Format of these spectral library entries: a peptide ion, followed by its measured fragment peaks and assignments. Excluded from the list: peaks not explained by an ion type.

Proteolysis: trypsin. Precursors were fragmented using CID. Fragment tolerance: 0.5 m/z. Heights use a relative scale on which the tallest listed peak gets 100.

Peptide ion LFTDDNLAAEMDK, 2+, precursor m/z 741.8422
233.20 6 a2
261.07 8 b2
393.20 12 y3
522.25 19 y4
574.27 4 b5-H2O
592.38 4 b5
593.38 26 y5
594.37 5 y5 isotope
602.98 22 y11-H2O++
664.41 27 y6
665.50 3 y6 isotope
685.39 8 y12++
689.35 3 b6-NH3
706.41 3 b6
732.98 100 parent-H2O++
777.50 9 y7
801.45 5 b7-H2O
802.41 8 b7-NH3
819.45 4 b7
872.59 7 b8-H2O
890.53 7 b8
891.53 16 y8
943.52 4 b9-H2O
944.51 8 b9-NH3
961.64 5 b9
1006.56 13 y9
1007.49 4 y9 isotope
1072.55 4 b10-H2O
1073.63 6 b10-NH3
1090.49 9 b10
1091.63 3 b10 isotope
1121.53 18 y10
1122.54 5 y10 isotope
1205.65 6 y11-NH3
1222.63 74 y11
1223.63 20 y11 isotope
1318.63 4 b12-H2O
1336.66 5 b12
How sure: 99%

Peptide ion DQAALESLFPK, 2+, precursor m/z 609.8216
244.05 39 b2
315.09 21 b3
369.19 6 b4-NH3
386.13 21 b4
391.21 46 y3
499.25 20 b5
591.38 59 y5
592.35 21 y5 isotope
628.27 10 b6
715.22 7 b7
720.39 58 y6
810.35 20 b8-H2O
828.41 32 b8
829.29 5 b8 isotope
833.50 57 y7
904.51 45 y8
957.45 12 b9-H2O
975.56 100 y9
976.58 10 y9 isotope
How sure: 99%

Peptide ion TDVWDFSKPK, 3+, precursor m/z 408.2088
189.11 6 a2
217.17 17 b2
303.73 3 y5++
316.12 5 b3
361.46 3 y6++
372.24 3 y3
402.31 28 parent-H2O+++
454.28 37 y7++
459.53 3 y4
503.79 100 y8++
561.27 14 y9++
How sure: 99%

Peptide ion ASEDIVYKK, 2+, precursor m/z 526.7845
275.29 4 y2
403.24 6 b4
447.71 13 y7++
491.41 29 y8++
516.15 4 b5
517.65 100 parent-H2O++
537.27 8 y4
538.36 2 y4 isotope
615.15 5 b6
650.43 12 y5
651.45 4 y5 isotope
760.28 3 b7-H2O
765.39 11 y6
766.52 7 y6 isotope
778.31 3 b7
894.41 10 y7
895.60 5 y7 isotope
How sure: 99%